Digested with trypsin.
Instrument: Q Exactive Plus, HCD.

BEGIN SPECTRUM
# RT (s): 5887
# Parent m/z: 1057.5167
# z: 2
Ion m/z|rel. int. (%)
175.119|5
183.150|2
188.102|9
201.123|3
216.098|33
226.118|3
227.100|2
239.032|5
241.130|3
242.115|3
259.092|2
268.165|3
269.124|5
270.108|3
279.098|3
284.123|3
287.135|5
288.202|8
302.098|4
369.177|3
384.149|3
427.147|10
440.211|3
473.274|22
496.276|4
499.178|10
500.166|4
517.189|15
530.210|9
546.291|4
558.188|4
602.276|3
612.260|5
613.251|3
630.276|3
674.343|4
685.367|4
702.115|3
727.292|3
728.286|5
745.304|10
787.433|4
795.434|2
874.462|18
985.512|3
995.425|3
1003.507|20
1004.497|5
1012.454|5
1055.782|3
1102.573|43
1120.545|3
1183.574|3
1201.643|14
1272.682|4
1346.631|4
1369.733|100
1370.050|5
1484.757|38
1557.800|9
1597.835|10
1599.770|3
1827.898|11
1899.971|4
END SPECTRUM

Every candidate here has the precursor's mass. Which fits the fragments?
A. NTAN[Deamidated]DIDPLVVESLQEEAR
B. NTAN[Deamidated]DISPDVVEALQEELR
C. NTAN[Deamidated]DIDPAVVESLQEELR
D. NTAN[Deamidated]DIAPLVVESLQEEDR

It is C, NTAN[Deamidated]DIDPAVVESLQEELR.

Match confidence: 0.95
What each peak is:
m/z 175.119: y(1)
m/z 288.202: y(2)
m/z 546.291: y(4)
m/z 674.343: y(5)
m/z 787.433: y(6)
m/z 874.462: y(7)
m/z 1003.507: y(8)
m/z 1102.573: y(9)
m/z 1201.643: y(10)
m/z 1272.682: y(11)
m/z 1369.733: y(12)
m/z 685.367: y(12) 2+
m/z 1484.757: y(13)
m/z 1597.835: y(14)
m/z 1827.898: y(16)
m/z 216.098: b(2)
m/z 287.135: b(3)
m/z 517.189: b(5)
m/z 630.276: b(6)
m/z 745.304: b(7)
m/z 1012.454: b(10)
m/z 269.124: b(3)-H2O
m/z 270.108: b(3)-NH3
m/z 384.149: b(4)-H2O
m/z 499.178: b(5)-H2O
m/z 500.166: b(5)-NH3
m/z 612.260: b(6)-H2O
m/z 613.251: b(6)-NH3
m/z 727.292: b(7)-H2O
m/z 995.425: b(10)-NH3
m/z 188.102: a(2)
m/z 602.276: a(6)
m/z 201.123: int SL
m/z 259.092: int EE
m/z 268.165: int PAV
m/z 284.123: int DPA
m/z 302.098: int AN[Deamidated]D
m/z 496.276: int PAVVE